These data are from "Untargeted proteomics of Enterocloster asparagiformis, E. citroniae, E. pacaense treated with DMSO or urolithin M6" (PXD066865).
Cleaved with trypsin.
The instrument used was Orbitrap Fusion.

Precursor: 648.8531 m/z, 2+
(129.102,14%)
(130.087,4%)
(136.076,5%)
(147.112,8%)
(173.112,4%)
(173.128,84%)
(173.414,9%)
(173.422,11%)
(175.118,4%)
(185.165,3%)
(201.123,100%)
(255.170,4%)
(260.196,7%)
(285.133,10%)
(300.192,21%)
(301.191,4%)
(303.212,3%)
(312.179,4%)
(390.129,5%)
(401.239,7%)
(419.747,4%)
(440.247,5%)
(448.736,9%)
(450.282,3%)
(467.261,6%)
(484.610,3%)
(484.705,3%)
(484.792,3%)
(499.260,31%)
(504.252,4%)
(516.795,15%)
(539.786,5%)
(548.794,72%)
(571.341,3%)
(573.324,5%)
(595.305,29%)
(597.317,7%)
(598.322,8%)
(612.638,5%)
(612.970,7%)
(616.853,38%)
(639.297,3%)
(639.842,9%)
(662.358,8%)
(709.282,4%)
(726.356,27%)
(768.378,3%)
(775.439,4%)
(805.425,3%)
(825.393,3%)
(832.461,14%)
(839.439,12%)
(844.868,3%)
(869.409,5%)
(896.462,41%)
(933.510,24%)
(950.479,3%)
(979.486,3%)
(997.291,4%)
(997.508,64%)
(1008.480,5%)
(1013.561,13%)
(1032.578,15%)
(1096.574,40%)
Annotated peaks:
  129.102 y1-H2O
  130.087 y1-NH3
  147.112 y1
  173.128 a2
  201.123 b2
  300.192 b3
  303.212 y2
  401.239 b4
  440.247 b5-H2O
  448.736 y7²⁺
  450.282 y3
  467.261 y8-CH4SO²⁺
  499.260 y8²⁺
  516.795 y9-CH4SO²⁺
  539.786 y9-H2O²⁺
  548.794 y9²⁺
  571.341 b6
  597.317 y4
  598.322 y10²⁺
  616.853 p-CH4SO²⁺
  639.842 p-H2O²⁺
  662.358 y5-CH4SO
  726.356 y5
  775.439 y6-CH4SO
  832.461 y7-CH4SO
  839.439 y6
  896.462 y7
  933.510 y8-CH4SO
  979.486 y8-H2O
  997.508 y8
  1032.578 y9-CH4SO
  1096.574 y9
Best hit: TVVTGIEM[Oxidation]FRK (confident)
Mods: oxidation on M8; Calculated monoisotopic mass: 1295.6908 Da; Intensity explained: 79%; Bond coverage: 10 of 10; Taxon: [Clostridium] asparagiforme; Precursor neutral mass: 1295.692 Da; Residues whose order the peaks leave open: none